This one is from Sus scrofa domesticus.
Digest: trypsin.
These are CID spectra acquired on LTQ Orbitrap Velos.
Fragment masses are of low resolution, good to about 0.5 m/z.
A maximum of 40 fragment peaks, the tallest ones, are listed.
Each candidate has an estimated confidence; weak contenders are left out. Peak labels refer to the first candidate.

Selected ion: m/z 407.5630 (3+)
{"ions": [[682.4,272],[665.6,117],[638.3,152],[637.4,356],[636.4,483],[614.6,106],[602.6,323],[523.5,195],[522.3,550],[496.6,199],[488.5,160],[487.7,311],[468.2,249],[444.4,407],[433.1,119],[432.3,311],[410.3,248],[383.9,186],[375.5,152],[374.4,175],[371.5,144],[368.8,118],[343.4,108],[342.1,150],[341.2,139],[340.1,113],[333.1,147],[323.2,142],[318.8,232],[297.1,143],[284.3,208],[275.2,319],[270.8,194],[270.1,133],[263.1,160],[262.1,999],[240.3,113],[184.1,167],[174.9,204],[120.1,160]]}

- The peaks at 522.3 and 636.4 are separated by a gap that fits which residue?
  They sit 114.1 apart, and that matches asparagine (N) (residue mass 114.0).

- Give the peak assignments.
  - 120.1: imm(F)
- 174.9: y1
- 262.1: y2
- 284.3: b5-18^2+
- 318.8: y5^2+
- 340.1: b3-18
- 341.2: b3-17 or b6-18^2+
- 432.3: y7^2+
- 468.2: b4-18
- 496.6: y8^2+
- 522.3: y4
- 523.5: y4 M+1
- 636.4: y5

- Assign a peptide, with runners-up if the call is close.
  QTQKVNLFSR (99%)